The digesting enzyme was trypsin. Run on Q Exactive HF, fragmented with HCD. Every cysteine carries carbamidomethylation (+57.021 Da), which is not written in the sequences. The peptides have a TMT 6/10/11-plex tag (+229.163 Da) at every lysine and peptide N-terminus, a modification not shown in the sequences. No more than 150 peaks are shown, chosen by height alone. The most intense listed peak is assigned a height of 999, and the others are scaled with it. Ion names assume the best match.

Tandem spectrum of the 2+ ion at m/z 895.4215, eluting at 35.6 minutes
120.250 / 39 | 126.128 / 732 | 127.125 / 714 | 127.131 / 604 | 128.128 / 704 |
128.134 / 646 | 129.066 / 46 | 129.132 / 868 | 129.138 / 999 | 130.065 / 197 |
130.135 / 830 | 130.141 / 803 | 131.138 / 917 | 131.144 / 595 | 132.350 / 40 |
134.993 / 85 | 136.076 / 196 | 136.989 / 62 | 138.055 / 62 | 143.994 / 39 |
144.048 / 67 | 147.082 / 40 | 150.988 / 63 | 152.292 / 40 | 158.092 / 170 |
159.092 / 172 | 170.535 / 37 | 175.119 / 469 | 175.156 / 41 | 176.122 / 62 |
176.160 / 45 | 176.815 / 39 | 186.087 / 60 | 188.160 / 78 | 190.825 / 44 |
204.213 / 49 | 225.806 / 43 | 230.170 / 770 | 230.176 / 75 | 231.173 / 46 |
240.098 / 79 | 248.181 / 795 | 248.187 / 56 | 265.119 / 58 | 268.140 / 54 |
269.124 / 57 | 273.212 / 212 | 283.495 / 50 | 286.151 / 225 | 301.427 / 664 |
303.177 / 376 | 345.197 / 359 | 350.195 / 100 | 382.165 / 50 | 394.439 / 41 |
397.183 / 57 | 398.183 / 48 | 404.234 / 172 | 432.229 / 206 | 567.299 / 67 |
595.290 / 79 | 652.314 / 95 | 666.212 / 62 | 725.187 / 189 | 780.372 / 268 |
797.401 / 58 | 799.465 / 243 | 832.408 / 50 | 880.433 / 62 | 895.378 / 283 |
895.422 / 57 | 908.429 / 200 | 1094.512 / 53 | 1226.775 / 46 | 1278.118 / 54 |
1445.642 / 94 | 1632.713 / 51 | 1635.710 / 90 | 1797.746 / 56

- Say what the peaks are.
  y1 at 175.119, y2 at 303.177, y11 at 1445.642, b1 at 345.197, b2 at 432.229, b3 at 595.290, b4 at 652.314, b5 at 780.372, b6 at 908.429, b7 at 1094.512, y1-NH3 at 158.092, y2-NH3 at 286.151, a2 at 404.234, a3 at 567.299, a6 at 880.433, precursor²⁺ at 895.422, Imm-Y at 136.076, Imm-W at 159.092, whole tag at 230.170, reporter at 126.128, reporter at 127.125, reporter at 127.131, reporter at 128.128, reporter at 128.134, reporter at 129.132, reporter at 129.138, reporter at 130.135, reporter at 130.141, reporter at 131.138, reporter at 131.144, y1 isotope at 176.122, whole tag isotope at 231.173

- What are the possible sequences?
  DSYGQQWTYEQR [firm, 99%]

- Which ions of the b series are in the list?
  b1, b2, b3, b4, b5, b6 and b7.

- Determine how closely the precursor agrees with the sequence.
  The calculated m/z is 895.4208, so the error is +0.8 ppm.